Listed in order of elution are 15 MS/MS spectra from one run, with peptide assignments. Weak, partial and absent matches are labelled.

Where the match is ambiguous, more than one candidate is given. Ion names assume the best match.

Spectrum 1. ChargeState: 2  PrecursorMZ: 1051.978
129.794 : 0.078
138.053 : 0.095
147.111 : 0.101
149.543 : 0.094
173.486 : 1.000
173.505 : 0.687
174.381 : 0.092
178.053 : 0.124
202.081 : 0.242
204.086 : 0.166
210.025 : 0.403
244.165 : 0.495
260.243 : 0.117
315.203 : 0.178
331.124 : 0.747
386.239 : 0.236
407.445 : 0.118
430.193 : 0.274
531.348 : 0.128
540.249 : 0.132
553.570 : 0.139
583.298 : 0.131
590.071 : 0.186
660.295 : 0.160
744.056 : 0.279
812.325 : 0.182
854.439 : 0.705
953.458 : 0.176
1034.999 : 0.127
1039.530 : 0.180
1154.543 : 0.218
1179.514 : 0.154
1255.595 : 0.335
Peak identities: 147.111: y1; 202.081: b2; 244.165: y2; 315.203: y3; 331.124: b3; 386.239: y4; 430.193: b4; 660.295: b6; 854.439: y8; 1039.530: y10; 1154.543: y11; 1255.595: y12
Hits:
  SNEVETSTTN[Deamidated]GQPDQQAAPK | 90%

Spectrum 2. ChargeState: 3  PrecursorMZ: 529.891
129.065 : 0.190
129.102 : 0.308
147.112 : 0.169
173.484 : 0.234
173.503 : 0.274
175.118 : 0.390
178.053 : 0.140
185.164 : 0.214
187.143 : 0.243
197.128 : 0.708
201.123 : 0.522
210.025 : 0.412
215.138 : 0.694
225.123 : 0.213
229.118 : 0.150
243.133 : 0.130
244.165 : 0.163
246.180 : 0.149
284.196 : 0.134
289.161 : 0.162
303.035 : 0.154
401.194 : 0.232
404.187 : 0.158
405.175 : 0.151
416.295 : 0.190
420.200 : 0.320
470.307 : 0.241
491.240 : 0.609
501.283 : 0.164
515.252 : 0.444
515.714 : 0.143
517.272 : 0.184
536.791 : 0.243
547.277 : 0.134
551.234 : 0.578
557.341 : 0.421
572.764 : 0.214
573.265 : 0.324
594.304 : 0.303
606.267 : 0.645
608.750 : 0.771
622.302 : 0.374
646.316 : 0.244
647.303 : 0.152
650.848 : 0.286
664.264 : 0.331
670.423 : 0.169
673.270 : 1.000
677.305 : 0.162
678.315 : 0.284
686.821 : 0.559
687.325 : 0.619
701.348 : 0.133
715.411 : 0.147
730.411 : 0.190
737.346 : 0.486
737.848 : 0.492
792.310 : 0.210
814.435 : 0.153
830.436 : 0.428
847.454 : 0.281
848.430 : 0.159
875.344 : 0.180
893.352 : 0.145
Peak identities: 175.118: y1; 215.138: a2; 225.123: b2-H2O; 243.133: b2; 289.161: y2; 420.200: y3; 491.240: y4; 515.714: y9²⁺; 551.234: y10²⁺; 606.267: y5; 608.750: y11²⁺; 664.264: y12-H2O²⁺; 673.270: y12²⁺; 677.305: y6; 792.310: b7-H2O; 893.352: b8-H2O
Hits:
  ELEDATETADAMNR + a sodium ion in place of a proton (+21.982 Da) (site open) | 90%

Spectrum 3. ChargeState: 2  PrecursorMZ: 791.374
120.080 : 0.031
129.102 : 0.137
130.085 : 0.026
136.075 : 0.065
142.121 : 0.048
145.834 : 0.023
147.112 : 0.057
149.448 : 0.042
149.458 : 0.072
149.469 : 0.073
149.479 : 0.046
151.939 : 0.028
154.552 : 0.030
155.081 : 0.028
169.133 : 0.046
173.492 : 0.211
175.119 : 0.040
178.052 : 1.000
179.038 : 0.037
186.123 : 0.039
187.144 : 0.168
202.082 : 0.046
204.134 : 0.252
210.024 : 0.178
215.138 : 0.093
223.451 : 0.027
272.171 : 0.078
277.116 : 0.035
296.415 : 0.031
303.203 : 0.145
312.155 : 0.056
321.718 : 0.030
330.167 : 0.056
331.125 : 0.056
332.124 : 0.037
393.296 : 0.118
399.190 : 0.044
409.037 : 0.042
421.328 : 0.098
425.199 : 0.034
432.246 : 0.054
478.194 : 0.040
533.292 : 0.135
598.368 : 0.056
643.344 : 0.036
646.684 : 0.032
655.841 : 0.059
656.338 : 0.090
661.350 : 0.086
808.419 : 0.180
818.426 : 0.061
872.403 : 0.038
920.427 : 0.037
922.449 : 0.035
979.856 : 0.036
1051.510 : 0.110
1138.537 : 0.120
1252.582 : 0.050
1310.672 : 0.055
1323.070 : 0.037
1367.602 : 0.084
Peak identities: 120.080: F immonium; 129.102: y1-H2O; 130.085: y1-NH3; 147.112: y1; 186.123: y2-H2O; 187.144: a2; 204.134: y2; 215.138: b2; 303.203: y3; 312.155: b3-H2O; 330.167: b3; 331.125: internal TDN; 432.246: y4; 478.194: internal SN[Deamidated]QF; 533.292: y5; 643.344: y6-H2O; 661.350: y6; 808.419: y7; 1051.510: y9; 1138.537: y10; 1252.582: y11; 1367.602: y12
Hits:
  LTDNSN[Deamidated]QFQTEVGK | 85%
  LTDNSNQ[Deamidated]FQTEVGK | 10%

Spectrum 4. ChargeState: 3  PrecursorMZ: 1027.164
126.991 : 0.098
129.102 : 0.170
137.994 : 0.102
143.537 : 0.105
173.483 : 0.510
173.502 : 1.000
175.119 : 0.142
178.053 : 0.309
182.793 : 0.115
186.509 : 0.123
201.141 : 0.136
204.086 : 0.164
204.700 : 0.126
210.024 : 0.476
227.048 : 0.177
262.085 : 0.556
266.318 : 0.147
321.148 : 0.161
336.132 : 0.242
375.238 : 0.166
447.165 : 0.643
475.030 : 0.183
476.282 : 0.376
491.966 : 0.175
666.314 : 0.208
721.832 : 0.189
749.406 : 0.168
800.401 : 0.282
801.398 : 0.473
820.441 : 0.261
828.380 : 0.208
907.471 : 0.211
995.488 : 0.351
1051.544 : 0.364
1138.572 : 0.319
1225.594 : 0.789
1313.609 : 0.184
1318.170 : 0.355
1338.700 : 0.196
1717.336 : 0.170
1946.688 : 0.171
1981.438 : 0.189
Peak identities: 175.119: y1; 262.085: b2; 375.238: y3; 447.165: b4; 476.282: y4; 749.406: y7; 820.441: y8; 907.471: y9; 1051.544: y11; 1138.572: y12; 1225.594: y13; 1313.609: b15; 1338.700: y14
Hits:
  TC[Carbamidomethyl]GQPADKAAGGAGAQVGGSISSGSSASSVTVTR | 90%

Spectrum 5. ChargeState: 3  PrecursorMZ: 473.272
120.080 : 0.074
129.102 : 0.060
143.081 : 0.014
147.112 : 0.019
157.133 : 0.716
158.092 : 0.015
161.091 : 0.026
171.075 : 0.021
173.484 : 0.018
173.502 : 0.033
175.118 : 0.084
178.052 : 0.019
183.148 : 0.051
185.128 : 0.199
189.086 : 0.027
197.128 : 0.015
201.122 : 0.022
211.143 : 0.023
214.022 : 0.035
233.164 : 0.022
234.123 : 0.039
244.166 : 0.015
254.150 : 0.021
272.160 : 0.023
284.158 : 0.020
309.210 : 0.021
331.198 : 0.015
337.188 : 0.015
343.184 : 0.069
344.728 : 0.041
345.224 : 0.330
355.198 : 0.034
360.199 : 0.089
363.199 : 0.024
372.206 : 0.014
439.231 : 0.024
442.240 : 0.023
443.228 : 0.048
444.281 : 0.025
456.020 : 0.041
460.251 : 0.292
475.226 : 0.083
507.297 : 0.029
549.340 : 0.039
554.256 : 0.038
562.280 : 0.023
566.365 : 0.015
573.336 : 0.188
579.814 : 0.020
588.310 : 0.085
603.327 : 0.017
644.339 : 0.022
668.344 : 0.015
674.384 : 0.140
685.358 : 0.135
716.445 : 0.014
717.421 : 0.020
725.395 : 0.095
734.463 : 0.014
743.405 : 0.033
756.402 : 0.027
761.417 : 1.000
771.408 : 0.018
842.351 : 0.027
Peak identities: -
Hits: unassigned

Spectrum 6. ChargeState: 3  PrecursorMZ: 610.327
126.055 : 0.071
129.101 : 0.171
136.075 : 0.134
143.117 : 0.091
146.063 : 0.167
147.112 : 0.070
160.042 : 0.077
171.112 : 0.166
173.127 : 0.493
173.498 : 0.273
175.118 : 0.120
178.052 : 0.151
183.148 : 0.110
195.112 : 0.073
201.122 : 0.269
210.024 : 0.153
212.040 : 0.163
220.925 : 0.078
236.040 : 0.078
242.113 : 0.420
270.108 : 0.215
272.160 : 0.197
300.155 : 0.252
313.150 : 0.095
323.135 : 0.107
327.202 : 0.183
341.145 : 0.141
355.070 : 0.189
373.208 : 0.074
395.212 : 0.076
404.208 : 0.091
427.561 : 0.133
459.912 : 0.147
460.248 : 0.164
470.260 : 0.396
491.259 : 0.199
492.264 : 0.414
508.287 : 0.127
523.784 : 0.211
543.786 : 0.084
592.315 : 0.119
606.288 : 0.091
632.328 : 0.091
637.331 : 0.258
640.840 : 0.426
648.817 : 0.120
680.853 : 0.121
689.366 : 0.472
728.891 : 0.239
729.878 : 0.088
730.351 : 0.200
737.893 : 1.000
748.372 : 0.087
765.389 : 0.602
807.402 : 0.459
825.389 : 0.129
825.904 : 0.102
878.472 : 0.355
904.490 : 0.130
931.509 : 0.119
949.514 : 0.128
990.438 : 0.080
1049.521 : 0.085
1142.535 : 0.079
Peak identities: 175.118: y1; 242.113: b3; 491.259: y5; 543.786: y10²⁺; 592.315: y11²⁺; 606.288: y6; 632.328: y12-NH3²⁺; 640.840: y12²⁺; 680.853: y13-NH3²⁺; 689.366: y13²⁺; 728.891: y14-H2O²⁺; 737.893: y14²⁺
Hits:
  SGPLPPPPPINRN[Deamidated]GSTAR | 98%

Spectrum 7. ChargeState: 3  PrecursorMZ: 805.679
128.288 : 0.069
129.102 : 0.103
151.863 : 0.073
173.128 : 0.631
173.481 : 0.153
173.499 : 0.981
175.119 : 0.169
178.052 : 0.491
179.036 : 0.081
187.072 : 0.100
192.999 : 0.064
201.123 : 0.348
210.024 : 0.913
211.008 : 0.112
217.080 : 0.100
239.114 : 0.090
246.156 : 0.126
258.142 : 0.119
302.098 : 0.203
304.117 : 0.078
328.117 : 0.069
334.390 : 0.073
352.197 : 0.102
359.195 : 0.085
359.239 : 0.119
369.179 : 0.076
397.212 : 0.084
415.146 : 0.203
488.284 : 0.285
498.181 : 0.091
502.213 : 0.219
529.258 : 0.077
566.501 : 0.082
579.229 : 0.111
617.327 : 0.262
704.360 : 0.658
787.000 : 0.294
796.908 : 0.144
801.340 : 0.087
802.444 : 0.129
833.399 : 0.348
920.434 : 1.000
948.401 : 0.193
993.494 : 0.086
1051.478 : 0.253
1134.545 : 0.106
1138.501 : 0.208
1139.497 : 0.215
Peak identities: 173.128: a2; 175.119: y1; 187.072: internal GE; 201.123: b2; 217.080: internal DT; 246.156: y2; 258.142: b3; 302.098: internal GED; 304.117: internal SDT; 359.239: y3; 369.179: b4-H2O; 415.146: internal DPDS; 488.284: y4; 502.213: b5; 617.327: y5; 704.360: y6; 833.399: y7; 920.434: y8; 948.401: y18-NH3²⁺; 1051.478: y9; 1138.501: y10; 1139.497: y10 isotope
Hits:
  SLGEDPDSDTTGTSMSESEELAR via the M+1 peak | 99%

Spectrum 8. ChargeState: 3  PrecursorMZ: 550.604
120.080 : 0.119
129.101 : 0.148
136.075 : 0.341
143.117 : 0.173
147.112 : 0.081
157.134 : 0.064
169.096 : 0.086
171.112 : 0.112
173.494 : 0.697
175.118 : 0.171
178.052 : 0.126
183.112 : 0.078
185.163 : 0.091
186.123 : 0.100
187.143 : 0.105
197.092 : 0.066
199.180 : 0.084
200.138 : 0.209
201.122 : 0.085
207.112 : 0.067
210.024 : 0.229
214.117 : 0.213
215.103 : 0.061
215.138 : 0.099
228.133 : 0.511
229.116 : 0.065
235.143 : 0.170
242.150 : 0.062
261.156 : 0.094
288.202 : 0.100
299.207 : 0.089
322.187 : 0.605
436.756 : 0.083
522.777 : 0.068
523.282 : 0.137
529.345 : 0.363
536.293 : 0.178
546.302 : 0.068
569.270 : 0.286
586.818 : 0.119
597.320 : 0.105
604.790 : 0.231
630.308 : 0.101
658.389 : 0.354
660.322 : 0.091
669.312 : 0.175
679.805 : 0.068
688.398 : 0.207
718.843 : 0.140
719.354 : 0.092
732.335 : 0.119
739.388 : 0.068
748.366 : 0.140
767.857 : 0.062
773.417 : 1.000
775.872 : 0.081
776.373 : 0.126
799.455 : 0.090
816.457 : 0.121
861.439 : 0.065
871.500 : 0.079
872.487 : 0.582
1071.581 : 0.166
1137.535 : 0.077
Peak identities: 129.101: y1-H2O; 147.112: y1; 186.123: a2; 197.092: b2-NH3; 214.117: b2; 261.156: y3; 569.270: y11²⁺; 604.790: y12²⁺; 669.312: y13²⁺; 718.843: y14²⁺; 775.872: y15²⁺; 776.373: y15²⁺ isotope; 1137.535: y11
Hits:
  VNVEAPNVNMEGLGGK with a sodium ion in place of a proton (+21.982 Da) (unlocalised) | 40%

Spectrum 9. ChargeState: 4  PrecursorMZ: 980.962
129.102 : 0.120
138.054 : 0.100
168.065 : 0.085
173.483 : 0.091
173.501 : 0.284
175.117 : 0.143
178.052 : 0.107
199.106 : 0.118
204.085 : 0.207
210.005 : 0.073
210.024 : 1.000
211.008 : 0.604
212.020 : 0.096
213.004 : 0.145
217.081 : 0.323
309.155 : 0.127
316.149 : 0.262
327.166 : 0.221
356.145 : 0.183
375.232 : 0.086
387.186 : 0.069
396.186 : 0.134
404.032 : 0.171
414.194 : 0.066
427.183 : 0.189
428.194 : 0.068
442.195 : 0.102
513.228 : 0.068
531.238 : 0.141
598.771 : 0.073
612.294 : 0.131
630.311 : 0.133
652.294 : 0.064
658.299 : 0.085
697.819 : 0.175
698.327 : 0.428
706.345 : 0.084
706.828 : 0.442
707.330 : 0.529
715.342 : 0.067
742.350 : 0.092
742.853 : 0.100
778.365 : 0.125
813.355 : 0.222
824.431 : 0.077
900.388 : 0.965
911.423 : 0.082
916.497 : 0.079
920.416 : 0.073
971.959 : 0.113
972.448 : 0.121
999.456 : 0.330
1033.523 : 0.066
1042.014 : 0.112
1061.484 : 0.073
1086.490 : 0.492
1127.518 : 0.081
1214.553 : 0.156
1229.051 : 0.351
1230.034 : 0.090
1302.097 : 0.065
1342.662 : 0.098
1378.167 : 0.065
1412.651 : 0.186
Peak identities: 175.117: y1; 199.106: internal TP; 217.081: b2; 309.155: internal PTQ-H2O; 316.149: b3; 327.166: internal PTQ; 356.145: internal PEE; 375.232: y3; 387.186: b4; 427.183: internal PEEA; 513.228: b6-H2O; 531.238: b6; 598.771: y10-H2O²⁺; 612.294: b7-H2O; 630.311: b7; 658.299: y11²⁺; 697.819: y12-H2O²⁺; 698.327: y5; 706.828: y12²⁺; 707.330: y12²⁺ isotope; 742.350: y13²⁺; 742.853: y13²⁺ isotope; 813.355: y6; 900.388: y7; 999.456: y8; 1086.490: y9; 1214.553: y10; 1412.651: y12
Hits:
  SEVASGVSSSSSTPAITDHAPLPEEAPTQSVSDC[Carbamidomethyl]YTVR via the M+1 peak | 90%

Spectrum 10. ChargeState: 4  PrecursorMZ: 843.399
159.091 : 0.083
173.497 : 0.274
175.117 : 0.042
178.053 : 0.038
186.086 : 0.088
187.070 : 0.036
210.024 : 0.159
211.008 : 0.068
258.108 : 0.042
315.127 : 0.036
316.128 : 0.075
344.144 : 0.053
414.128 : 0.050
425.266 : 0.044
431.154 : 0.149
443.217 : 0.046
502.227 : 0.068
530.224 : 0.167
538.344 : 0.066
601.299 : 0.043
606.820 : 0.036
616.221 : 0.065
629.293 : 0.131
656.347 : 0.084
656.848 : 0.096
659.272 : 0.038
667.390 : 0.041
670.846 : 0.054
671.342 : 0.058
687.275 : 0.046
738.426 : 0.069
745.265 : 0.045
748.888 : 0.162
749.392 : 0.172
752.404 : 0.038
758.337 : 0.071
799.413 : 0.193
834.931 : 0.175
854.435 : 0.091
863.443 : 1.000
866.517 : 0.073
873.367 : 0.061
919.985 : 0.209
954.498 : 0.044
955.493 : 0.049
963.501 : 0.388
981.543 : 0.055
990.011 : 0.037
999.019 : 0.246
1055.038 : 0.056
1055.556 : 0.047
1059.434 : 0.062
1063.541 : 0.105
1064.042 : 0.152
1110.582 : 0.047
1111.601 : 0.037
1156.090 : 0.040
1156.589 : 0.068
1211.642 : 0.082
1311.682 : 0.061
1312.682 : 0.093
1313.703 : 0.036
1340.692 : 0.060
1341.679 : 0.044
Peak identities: 159.091: W immonium; 175.117: y1; 186.086: internal GQ; 187.070: internal GE; 258.108: internal QE; 316.128: b2; 344.144: internal EDV; 425.266: y3; 431.154: b3; 443.217: internal EDVV; 502.227: a4; 530.224: b4; 538.344: y4; 601.299: a5; 629.293: b5; 667.390: y5; 670.846: y11²⁺; 671.342: y11²⁺ isotope; 738.426: y6; 748.888: y13²⁺; 749.392: y13²⁺ isotope; 758.337: b6; 799.413: y14²⁺; 834.931: y15²⁺; 854.435: y16-H2O²⁺; 863.443: y16²⁺; 866.517: y7; 873.367: b7; 919.985: y17²⁺; 954.498: y18-H2O²⁺; 963.501: y18²⁺; 981.543: y8; 990.011: y19-H2O²⁺; 999.019: y19²⁺; 1055.038: y20-NH3²⁺; 1059.434: b9; 1063.541: y20²⁺; 1064.042: y20²⁺ isotope; 1110.582: y9; 1156.090: y22²⁺; 1156.589: y22²⁺ isotope; 1211.642: y10; 1340.692: y11
Hits:
  WEDVVEDGEGQEASLGATGVETEDKAELHLR via the M+1 peak | 99%

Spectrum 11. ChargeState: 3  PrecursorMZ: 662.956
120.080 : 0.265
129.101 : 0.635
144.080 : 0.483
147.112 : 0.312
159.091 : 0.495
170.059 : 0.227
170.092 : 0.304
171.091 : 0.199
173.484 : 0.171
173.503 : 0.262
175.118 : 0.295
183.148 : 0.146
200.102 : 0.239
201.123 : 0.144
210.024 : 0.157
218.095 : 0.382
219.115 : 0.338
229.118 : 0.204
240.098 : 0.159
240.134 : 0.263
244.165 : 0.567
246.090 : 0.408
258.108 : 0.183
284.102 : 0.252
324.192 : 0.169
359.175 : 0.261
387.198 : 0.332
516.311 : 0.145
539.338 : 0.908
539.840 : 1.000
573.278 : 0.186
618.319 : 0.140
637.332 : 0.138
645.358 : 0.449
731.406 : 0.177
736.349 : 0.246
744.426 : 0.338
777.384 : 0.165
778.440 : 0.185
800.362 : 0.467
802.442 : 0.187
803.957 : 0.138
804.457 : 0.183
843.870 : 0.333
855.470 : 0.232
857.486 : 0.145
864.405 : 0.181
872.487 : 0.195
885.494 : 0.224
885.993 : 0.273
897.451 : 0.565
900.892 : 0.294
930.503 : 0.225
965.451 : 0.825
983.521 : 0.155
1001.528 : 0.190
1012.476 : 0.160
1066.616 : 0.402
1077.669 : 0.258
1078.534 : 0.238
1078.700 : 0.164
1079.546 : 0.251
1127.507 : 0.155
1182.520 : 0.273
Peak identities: 120.080: F immonium; 129.101: y1-H2O; 147.112: y1; 159.091: W immonium; 244.165: y2; 284.102: b2-NH3; 800.362: y14²⁺; 843.870: y15²⁺; 900.892: y16²⁺
Hits:
  WNSPAEEGLSDC[Carbamidomethyl]EVFPK with a sodium ion in place of a proton (+21.982 Da) (unlocalised) | 40%

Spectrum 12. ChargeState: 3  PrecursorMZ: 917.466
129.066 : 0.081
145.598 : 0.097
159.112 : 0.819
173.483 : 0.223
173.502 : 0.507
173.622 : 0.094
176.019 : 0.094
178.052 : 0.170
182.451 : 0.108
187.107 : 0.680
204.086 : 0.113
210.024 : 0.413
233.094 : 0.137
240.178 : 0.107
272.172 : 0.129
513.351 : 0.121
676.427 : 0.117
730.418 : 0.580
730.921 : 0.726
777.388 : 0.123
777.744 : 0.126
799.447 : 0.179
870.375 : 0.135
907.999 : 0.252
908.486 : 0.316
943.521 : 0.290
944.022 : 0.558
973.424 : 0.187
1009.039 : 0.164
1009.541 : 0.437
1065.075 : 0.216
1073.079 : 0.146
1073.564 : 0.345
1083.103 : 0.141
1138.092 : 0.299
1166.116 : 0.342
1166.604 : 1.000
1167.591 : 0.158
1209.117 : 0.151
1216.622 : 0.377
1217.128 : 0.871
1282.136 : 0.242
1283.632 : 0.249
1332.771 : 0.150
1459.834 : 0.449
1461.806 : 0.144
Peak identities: 159.112: a2; 187.107: b2; 513.351: y4; 730.418: y13²⁺; 730.921: y13²⁺ isotope; 907.999: y16²⁺; 943.521: y17²⁺; 944.022: y17²⁺ isotope; 1009.039: y18²⁺; 1009.541: y18²⁺ isotope; 1073.079: y19²⁺; 1166.116: y21²⁺; 1216.622: y22²⁺; 1217.128: y22²⁺ isotope; 1282.136: y23²⁺; 1459.834: y13
Hits:
  SVMTGEQMAAFHPPTTPNPLERPIK via the M+1 peak | 90%

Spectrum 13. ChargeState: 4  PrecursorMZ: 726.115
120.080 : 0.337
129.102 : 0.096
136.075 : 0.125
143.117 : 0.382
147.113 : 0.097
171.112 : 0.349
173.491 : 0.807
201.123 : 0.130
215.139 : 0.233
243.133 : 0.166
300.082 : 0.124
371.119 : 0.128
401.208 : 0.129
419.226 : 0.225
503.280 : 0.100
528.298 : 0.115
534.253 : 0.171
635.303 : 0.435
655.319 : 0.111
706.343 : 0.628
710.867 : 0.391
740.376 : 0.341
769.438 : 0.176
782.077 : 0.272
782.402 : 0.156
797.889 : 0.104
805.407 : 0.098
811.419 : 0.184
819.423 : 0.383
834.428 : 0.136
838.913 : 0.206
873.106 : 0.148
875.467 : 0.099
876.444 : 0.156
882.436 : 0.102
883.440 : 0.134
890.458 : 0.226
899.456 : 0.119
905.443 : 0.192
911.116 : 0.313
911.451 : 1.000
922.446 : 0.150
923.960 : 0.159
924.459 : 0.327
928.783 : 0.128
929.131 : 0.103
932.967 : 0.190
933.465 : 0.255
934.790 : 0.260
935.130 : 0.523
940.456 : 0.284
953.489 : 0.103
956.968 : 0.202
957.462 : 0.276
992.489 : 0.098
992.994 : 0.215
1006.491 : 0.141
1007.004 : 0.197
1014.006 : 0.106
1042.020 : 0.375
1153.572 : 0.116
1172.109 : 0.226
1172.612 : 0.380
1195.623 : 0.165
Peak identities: 120.080: F immonium; 129.102: y1-H2O; 143.117: a2; 147.113: y1; 171.112: b2; 201.123: internal LS; 401.208: y4-H2O; 419.226: y4; 534.253: y5; 635.303: y6; 706.343: y7; 805.407: y23³⁺; 811.419: y16-H2O²⁺; 819.423: y8; 834.428: y24³⁺; 838.913: b16²⁺; 882.436: b17²⁺; 890.458: y9; 911.116: y26³⁺; 923.960: b18-H2O²⁺; 924.459: b18-NH3²⁺; 932.967: b18²⁺; 933.465: b18²⁺ isotope; 934.790: y27³⁺; 935.130: y27³⁺ isotope; 1006.491: b19²⁺; 1042.020: b20²⁺; 1172.109: y22²⁺; 1172.612: y22²⁺ isotope
Hits:
  VAN[Deamidated]DSAPEHALRPGFLSTFALATDQGSK | 90%

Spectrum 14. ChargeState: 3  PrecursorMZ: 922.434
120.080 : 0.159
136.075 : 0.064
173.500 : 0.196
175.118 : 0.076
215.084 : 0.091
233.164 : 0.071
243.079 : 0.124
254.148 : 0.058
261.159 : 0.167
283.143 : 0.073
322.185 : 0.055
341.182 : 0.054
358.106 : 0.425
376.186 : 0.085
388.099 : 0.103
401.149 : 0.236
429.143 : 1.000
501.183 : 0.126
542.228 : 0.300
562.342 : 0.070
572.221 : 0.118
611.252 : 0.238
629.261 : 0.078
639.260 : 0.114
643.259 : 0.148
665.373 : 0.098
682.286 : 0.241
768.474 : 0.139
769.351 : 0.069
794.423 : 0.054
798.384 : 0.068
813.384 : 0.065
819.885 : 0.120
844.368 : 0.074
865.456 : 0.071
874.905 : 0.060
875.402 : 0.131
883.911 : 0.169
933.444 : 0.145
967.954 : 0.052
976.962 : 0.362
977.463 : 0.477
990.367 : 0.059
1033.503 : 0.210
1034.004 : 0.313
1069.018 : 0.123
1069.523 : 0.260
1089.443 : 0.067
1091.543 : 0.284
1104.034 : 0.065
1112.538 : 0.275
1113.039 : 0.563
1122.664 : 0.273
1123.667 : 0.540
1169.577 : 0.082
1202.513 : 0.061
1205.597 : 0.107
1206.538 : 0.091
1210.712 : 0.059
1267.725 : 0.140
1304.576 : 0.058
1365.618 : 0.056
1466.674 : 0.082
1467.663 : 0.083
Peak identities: 120.080: F immonium; 175.118: y1; 215.084: a2; 243.079: b2; 322.185: y2; 358.106: b3; 401.149: a4; 429.143: b4; 542.228: b5; 611.252: b6-H2O; 629.261: b6; 665.373: y5; 682.286: b7-H2O; 769.351: y13²⁺; 794.423: y6; 813.384: b8; 819.885: y14²⁺; 865.456: y7; 874.905: y15-H2O²⁺; 875.402: y15-NH3²⁺; 883.911: y15²⁺; 933.444: y16²⁺; 967.954: y17-H2O²⁺; 976.962: y17²⁺; 977.463: y8-NH3; 1033.503: y18²⁺; 1034.004: y18²⁺ isotope; 1069.018: y19²⁺; 1069.523: y19²⁺ isotope; 1091.543: y9; 1104.034: y20-NH3²⁺; 1112.538: y20²⁺; 1113.039: y20²⁺ isotope; 1205.597: y10; 1365.618: y11; 1466.674: y12
Hits:
  C[Pyro-carbamidomethyl]VDALSAISVQTATC[Carbamidomethyl]NPEAESQKFR | 75%

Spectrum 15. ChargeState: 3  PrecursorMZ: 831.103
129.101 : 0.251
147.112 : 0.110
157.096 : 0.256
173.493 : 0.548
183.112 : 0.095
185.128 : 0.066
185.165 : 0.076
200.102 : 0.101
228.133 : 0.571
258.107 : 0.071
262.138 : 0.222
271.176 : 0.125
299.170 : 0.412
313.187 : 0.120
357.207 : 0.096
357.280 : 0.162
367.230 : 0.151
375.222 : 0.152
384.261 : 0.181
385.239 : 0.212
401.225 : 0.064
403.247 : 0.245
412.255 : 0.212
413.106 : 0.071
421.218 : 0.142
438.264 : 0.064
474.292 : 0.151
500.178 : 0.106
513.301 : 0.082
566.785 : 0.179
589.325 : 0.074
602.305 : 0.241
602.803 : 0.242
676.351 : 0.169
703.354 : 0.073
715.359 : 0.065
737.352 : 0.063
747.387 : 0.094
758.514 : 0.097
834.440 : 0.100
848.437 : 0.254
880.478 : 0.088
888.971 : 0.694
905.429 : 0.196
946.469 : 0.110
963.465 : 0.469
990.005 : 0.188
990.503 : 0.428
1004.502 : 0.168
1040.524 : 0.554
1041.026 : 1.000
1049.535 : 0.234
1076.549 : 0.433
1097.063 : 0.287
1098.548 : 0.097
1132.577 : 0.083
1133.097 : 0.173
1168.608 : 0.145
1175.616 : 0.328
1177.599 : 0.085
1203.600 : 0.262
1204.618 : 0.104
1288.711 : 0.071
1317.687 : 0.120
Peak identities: 129.101: a2; 147.112: y1; 157.096: b2; 185.128: internal AL; 200.102: internal QA; 228.133: b3; 262.138: y2; 271.176: a4; 299.170: b4; 313.187: internal QAI; 357.207: y3-H2O; 375.222: y3; 384.261: a5; 412.255: b5; 474.292: y4; 513.301: b6; 589.325: y5; 676.351: y6; 737.352: b8; 747.387: y7; 848.437: y8; 905.429: b10; 946.469: y18²⁺; 963.465: y9; 990.005: y19²⁺; 990.503: y19²⁺ isotope; 1004.502: b11; 1040.524: y20²⁺; 1041.026: y20²⁺ isotope; 1076.549: y10; 1097.063: y21²⁺; 1132.577: b12; 1175.616: y11; 1203.600: b13; 1288.711: y12
Hits:
  GVAALTSDPAVQAIVLDTASDVLDK with a sodium ion in place of a proton (+21.982 Da) (unlocalised) | 90%

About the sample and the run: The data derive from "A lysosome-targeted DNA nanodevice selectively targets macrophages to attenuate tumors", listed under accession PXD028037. The sample was obtained from Mus musculus. The study asks why tumor-associated macrophages cross-present antigens poorly, linking this to hyperactive lysosomal cysteine protease activity, and tests a lysosome-targeted DNA nanodevice (E64-DNA) that inhibits these proteases in mouse tumor models. Proteomics compared whole-cell lysates of M1 and M2 bone marrow-derived macrophages and sorted M1-like and M2-like tumor-associated macrophages. Digested with trypsin. Spectra were recorded on Orbitrap Fusion Lumos using HCD fragmentation.